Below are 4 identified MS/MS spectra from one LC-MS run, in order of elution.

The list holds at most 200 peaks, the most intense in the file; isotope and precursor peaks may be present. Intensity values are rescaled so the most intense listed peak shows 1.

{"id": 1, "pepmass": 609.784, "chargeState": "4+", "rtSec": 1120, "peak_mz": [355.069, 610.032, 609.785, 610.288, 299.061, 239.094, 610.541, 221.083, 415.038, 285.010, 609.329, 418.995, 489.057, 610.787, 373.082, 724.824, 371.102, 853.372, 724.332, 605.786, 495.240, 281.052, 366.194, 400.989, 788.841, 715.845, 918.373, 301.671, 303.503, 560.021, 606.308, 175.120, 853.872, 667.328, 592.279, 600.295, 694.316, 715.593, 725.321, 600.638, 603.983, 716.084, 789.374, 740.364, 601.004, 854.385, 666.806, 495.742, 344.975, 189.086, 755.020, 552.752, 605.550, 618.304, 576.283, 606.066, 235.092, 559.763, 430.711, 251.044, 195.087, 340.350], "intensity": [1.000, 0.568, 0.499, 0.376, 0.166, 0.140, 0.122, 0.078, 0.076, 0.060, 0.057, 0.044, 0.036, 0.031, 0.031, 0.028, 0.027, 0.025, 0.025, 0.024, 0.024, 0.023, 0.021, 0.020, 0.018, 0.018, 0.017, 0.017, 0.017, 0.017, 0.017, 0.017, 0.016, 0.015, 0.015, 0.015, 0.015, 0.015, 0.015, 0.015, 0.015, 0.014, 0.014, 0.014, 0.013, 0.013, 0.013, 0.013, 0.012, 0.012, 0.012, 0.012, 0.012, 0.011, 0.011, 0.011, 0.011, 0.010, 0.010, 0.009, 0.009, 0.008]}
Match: AERIAYQRNDDDEEEAARER (prob. 90%)
Fragment assignments: y(1) (175.12); y(5)^2 (301.67); y(6)^2 (366.19); y(7)^2 (430.71); y(8)^2 (495.24); y(8)^2 isotope (495.74); y(9)^2 (552.75); y(18)^4 (559.76); y(18)^4 isotope (560.02); b(10)-H2O^2 (600.30); parent^4 (609.79); parent^4 isotope (610.03); parent^4 2nd isotope (610.29); parent^4 3rd isotope (610.54); b(11)^2 (666.81); b(12)^2 (724.33); b(12)^2 isotope (724.82); b(12)^2 2nd isotope (725.32); b(13)^2 (788.84); b(14)^2 (853.37); b(14)^2 isotope (853.87); b(14)^2 2nd isotope (854.39)

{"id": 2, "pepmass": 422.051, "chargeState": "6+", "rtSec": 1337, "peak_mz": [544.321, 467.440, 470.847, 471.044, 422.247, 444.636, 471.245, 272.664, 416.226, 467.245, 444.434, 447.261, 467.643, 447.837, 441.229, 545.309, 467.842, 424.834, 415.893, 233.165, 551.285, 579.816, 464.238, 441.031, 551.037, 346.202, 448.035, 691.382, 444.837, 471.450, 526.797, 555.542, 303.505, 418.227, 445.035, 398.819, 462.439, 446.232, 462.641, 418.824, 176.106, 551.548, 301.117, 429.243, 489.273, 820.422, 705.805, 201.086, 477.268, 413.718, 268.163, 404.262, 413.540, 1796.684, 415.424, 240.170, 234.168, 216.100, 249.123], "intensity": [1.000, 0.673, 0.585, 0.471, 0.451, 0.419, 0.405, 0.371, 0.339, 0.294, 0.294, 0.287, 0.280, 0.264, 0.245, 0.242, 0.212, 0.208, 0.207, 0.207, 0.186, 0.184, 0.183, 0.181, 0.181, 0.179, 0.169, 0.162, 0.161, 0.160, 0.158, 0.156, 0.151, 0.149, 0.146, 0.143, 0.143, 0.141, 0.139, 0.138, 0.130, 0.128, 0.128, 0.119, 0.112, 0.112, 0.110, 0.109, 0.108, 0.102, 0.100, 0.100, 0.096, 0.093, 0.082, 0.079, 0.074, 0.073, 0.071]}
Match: IFTNTKESSSHHPGIAEFPSRGK (prob. 90%)
Fragment assignments: a(2) (233.17); a(2) isotope (234.17); int PGI (268.16); y(5)^2 (272.66); y(6)^2 (346.20); y(4)-H2O (429.24); y(8)^2 (446.23); y(4) (447.26); y(5) (544.32); y(11)^2 (579.82); y(6) (691.38); y(7) (820.42)

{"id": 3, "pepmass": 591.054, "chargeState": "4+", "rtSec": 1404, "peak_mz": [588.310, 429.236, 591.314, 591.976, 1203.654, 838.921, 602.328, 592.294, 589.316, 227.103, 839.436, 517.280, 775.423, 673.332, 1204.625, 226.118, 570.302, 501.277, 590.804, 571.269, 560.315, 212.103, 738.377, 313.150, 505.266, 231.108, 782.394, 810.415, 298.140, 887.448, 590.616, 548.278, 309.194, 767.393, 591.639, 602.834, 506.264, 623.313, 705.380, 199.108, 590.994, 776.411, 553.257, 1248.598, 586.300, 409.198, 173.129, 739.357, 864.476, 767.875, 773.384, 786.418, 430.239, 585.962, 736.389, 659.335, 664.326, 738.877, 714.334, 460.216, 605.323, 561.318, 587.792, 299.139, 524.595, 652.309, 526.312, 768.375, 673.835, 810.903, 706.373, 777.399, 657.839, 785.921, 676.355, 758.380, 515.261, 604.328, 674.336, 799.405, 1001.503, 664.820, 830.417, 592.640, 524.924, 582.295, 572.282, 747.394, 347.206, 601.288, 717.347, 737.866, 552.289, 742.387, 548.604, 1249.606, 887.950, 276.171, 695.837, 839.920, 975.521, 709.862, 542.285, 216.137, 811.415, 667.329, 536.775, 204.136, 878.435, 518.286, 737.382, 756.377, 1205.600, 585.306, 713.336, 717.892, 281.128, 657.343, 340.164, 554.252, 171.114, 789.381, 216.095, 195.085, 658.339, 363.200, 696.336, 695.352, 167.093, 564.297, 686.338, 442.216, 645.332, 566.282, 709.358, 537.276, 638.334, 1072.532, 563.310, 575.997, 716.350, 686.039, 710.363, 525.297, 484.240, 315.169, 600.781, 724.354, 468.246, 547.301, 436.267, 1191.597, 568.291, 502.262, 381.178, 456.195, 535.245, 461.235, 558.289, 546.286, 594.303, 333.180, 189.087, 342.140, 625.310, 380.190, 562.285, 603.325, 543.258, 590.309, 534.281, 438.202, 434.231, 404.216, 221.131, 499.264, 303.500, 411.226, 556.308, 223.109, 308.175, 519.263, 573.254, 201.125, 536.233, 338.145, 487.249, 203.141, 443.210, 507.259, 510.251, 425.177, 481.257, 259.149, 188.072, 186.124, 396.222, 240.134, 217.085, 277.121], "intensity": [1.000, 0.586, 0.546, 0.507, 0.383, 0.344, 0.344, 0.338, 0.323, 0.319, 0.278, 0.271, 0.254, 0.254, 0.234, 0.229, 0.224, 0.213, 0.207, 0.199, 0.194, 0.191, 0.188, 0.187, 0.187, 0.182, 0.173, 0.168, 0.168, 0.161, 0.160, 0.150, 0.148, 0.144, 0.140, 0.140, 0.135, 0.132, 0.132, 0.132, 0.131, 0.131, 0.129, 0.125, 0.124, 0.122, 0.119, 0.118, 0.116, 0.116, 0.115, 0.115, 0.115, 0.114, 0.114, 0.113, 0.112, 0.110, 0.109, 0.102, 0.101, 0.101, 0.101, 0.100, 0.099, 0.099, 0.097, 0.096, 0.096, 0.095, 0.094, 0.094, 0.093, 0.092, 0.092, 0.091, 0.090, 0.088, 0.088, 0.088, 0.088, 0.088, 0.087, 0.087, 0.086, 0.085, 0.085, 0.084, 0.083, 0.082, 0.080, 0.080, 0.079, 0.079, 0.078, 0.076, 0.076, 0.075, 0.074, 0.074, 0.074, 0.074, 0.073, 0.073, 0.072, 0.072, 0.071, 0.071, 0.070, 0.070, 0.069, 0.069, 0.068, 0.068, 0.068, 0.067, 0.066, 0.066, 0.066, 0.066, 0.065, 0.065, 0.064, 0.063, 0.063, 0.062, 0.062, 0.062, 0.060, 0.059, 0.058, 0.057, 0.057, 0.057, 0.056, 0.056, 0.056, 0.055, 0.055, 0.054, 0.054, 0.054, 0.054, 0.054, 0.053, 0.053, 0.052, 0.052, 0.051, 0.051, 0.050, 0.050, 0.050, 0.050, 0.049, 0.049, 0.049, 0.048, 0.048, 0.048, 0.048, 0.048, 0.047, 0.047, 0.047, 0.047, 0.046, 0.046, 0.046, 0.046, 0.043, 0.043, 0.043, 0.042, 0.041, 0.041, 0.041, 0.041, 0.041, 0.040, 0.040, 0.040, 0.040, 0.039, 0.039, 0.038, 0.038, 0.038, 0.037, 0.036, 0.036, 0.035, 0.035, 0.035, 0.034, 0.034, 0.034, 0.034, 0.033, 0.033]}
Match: KFSPGAPGGSGSQPNQKLGHPEAL (prob. 99%)
Fragment assignments: y(2) (203.14); int PGG (212.10); int PGA (226.12); b(5)^2 (259.15); b(2) (276.17); int PEA (298.14); int PGGS (299.14); int LGH (308.18); int SQP (313.15); int QPN (340.16); b(3) (363.20); int PGAPG (380.19); y(4)-H2O (411.23); y(4) (429.24); y(4) isotope (430.24); int KLGH (436.27); b(5)-H2O (499.26); b(5) (517.28); b(5) isotope (518.29); y(5)-H2O (548.28); a(6) (560.32); a(6) isotope (561.32); y(5) (566.28); b(6)-H2O (570.30); b(6)-NH3 (571.27); b(6)-NH3 isotope (572.28); b(6) (588.31); b(6) isotope (589.32); b(6) 2nd isotope (590.31); y(11)^2 (602.33); y(11)^2 isotope (602.83); y(6)-H2O (605.32); y(6) (623.31); y(12)-H2O^2 (657.34); y(12)-NH3^2 (657.84); y(12)-NH3^2 isotope (658.34); y(13)^2 (709.86); y(13)^2 isotope (710.36); b(8)-H2O (724.35); y(7) (736.39); y(7) isotope (737.38); y(14)^2 (738.38); y(14)^2 isotope (738.88); b(8) (742.39); y(15)-NH3^2 (773.38); b(9)-NH3 (782.39); b(9) (799.41); y(16)^2 (810.42); y(17)-NH3^2 (830.42); y(17)^2 (838.92); y(17)^2 isotope (839.44); y(8) (864.48); y(18)-H2O^2 (878.44); y(18)^2 (887.45); y(18)^2 isotope (887.95); y(9)-NH3 (975.52); y(11) (1203.65)

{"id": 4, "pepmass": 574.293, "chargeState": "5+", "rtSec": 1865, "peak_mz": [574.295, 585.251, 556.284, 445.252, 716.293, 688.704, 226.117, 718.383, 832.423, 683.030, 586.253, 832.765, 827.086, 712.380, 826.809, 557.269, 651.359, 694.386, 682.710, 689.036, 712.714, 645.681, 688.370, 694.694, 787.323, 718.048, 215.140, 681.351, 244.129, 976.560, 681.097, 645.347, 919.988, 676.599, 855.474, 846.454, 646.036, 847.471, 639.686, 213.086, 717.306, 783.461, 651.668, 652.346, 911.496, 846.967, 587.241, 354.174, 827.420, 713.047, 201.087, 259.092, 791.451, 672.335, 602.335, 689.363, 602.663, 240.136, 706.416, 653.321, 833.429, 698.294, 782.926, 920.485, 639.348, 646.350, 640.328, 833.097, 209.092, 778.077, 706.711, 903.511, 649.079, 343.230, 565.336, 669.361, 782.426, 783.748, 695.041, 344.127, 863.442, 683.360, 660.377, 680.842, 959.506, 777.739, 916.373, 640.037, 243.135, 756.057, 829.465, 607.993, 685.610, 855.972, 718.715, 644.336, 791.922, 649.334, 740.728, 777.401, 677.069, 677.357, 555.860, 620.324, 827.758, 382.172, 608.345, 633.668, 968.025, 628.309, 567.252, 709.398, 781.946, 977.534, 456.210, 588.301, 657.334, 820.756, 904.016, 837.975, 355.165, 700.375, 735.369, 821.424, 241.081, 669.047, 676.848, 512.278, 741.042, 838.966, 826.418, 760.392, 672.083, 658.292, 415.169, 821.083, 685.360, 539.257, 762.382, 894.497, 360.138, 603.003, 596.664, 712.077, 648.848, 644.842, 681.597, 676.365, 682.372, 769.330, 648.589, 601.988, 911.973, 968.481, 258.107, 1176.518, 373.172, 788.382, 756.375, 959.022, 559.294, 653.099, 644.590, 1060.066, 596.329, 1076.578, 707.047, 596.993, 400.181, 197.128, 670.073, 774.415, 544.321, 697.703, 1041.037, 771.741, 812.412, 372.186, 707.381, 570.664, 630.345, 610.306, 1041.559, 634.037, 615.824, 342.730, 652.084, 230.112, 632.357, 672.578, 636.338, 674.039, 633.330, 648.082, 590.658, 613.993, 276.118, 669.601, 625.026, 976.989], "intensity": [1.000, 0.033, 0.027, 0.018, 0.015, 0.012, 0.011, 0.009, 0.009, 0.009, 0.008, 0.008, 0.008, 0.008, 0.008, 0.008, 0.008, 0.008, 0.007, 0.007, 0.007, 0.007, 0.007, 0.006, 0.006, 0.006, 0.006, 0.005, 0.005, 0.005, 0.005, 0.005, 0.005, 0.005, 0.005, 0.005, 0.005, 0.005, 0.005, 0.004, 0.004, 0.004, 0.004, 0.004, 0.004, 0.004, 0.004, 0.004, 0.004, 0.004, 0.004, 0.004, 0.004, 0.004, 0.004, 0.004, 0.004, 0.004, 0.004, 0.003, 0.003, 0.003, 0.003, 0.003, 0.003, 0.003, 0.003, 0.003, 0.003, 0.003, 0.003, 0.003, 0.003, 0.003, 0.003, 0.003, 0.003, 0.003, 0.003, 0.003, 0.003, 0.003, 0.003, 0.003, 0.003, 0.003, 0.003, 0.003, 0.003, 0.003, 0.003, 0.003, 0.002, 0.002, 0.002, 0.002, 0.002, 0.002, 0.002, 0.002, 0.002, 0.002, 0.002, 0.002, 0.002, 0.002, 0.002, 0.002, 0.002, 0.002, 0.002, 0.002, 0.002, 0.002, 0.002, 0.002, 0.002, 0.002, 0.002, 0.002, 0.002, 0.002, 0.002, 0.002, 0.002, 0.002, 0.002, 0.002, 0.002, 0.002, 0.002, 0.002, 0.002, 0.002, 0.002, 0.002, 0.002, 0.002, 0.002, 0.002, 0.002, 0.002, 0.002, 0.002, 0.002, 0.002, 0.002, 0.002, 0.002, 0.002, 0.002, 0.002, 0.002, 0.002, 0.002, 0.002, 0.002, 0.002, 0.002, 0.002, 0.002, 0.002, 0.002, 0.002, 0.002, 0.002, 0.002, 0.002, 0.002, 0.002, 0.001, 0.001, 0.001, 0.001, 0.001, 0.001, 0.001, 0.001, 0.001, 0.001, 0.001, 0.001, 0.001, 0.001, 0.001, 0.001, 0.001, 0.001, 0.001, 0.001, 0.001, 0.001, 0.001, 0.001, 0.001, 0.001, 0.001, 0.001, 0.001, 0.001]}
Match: (+42.01)-SDKPDMAEIEKFDKSKLKKTETQE (prob. 90%)
Fragment assignments: y(2)-H2O (258.11); y(2)-NH3 (259.09); y(2) (276.12); int PDM (344.13); b(3)-H2O (355.17); y(3)-NH3 (360.14); b(3) (373.17); int PDMA (415.17); int DKPD (456.21); b(5)-H2O (567.25); y(14)^3 (570.66); parent^5 (574.30); b(5) (585.25); b(5) isotope (586.25); y(10)^2 (596.33); y(16)^3 (651.36); y(11)^2 (660.38); y(17)^3 (694.39); b(6)-H2O (698.29); b(6) (716.29); b(6) isotope (717.31); y(18)^3 (718.05); y(18)^3 isotope (718.38); y(18)^3 2nd isotope (718.72); y(6) (735.37); b(7)-H2O (769.33); y(13)-H2O^2 (782.43); y(13)-NH3^2 (782.93); b(7) (787.32); y(21)^3 (832.42); y(21)^3 isotope (832.77); y(21)^3 2nd isotope (833.10); y(21)^3 3rd isotope (833.43); y(14)-H2O^2 (846.45); y(14)-NH3^2 (846.97); y(14)-NH3^2 isotope (847.47); y(14)^2 (855.47); y(14)^2 isotope (855.97); y(7) (863.44); y(15)-NH3^2 (911.50); b(8) (916.37); y(15)^2 (919.99); y(15)^2 isotope (920.49); y(8)-NH3 (959.51); y(16)-NH3^2 (968.03); y(17)^2 (1041.04); y(18)^2 (1076.58)

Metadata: Sample: Homo sapiens. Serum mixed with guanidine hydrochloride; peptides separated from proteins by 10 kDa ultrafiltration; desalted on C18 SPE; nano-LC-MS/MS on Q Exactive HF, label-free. The sample: material: blood serum; clinical group: healthy; extract: endogenous peptides (below 10 kDa ultrafiltrate, C18 desalted). A protease was not used on the sample before the peptides were measured. Data acquired on Q Exactive HF.